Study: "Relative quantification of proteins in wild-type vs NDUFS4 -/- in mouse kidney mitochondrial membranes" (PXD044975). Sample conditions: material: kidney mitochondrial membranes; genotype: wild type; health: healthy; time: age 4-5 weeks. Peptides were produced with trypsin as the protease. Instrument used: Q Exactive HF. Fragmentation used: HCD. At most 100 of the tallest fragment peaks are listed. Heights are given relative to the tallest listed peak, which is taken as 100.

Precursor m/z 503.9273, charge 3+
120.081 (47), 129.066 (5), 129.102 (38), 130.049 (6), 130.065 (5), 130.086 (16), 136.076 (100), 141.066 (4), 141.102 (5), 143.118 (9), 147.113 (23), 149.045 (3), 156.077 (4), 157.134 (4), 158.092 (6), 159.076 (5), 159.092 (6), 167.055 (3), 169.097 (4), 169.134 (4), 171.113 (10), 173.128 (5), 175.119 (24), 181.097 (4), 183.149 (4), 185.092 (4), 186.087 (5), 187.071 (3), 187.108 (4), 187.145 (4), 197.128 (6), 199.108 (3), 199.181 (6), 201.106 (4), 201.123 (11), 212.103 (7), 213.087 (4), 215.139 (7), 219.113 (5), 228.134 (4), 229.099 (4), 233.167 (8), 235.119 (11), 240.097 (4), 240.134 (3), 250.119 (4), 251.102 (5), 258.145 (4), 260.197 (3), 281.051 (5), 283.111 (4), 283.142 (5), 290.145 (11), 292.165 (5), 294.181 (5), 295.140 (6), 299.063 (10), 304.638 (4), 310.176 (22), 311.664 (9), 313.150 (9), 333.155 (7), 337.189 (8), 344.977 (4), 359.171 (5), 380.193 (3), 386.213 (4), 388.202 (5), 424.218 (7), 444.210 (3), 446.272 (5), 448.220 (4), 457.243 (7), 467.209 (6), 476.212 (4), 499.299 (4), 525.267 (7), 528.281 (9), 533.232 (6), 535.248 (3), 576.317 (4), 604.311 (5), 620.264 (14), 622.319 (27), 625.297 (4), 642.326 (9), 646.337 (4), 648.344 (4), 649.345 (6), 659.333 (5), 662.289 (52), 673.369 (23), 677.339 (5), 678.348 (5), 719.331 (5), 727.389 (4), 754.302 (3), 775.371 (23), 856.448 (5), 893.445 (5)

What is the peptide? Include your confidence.
1. FRNEDIIPTNYK (confidence 99%)

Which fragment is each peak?
y1: 147.113
y2: 310.176
y3: 424.218
y4: 525.267
y5: 622.319
y5++: 311.664
b5: 662.289
b6: 775.371
y1-H2O: 129.102
y1-NH3: 130.086
y2-H2O: 292.165
y5-H2O: 604.311
internal-PTN-H2O: 295.140
internal-PTN: 313.150
internal-PTNY: 476.212
immonium F: 120.081
immonium Y: 136.076

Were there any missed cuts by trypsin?
Count: 1. Location: after R2.

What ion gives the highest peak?
The peak at m/z 136.076 is immonium Y: the immonium ion of tyrosine.